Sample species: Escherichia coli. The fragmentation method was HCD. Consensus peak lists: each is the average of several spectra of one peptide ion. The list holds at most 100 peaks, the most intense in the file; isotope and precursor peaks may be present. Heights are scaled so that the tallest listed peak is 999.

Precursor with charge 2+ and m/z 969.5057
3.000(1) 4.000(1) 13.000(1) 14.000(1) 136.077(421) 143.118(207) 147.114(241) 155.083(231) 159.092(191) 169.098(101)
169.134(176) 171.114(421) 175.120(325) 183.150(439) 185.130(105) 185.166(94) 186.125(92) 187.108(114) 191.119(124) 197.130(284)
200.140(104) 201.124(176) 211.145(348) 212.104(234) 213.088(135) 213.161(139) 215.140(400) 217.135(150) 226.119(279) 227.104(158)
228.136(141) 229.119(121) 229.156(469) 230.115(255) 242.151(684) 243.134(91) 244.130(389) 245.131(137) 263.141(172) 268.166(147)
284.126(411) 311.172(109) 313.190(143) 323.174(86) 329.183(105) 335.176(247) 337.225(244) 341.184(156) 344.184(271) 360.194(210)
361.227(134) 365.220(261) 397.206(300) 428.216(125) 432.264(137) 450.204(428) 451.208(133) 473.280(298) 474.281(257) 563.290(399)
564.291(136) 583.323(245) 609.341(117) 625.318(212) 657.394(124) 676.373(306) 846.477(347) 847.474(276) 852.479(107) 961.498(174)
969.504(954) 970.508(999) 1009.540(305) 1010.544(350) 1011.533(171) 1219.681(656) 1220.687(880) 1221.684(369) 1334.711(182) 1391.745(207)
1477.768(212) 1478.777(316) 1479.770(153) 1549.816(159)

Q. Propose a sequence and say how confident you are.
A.
1) GLAFASGN[Deamidated]PIYGLILN[Deamidated]GMK, 0.99

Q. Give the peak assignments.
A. 136.077: Y immonium, 143.118: a2, 147.114: y1, 171.114: b2, 242.151: b3, 335.176: y3, 450.204: y4, 451.208: y4 M+1, 563.290: y5, 564.291: y5 M+1, 657.394: int PIYGLI, 676.373: y6, 846.477: y8, 847.474: y8 M+1, 969.504: precursor^2+, 1009.540: y9, 1010.544: y9 M+1, 1011.533: y9 M+2, 1219.681: y11, 1220.687: y11 M+1, 1221.684: y11 M+2, 1334.711: y12, 1391.745: y13, 1478.777: y14, 1479.770: y14 M+1, 1549.816: y15

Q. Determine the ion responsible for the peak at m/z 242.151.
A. At m/z 242.151 the ion is b3, which denotes the first 3 residues (GLA), charge 1+.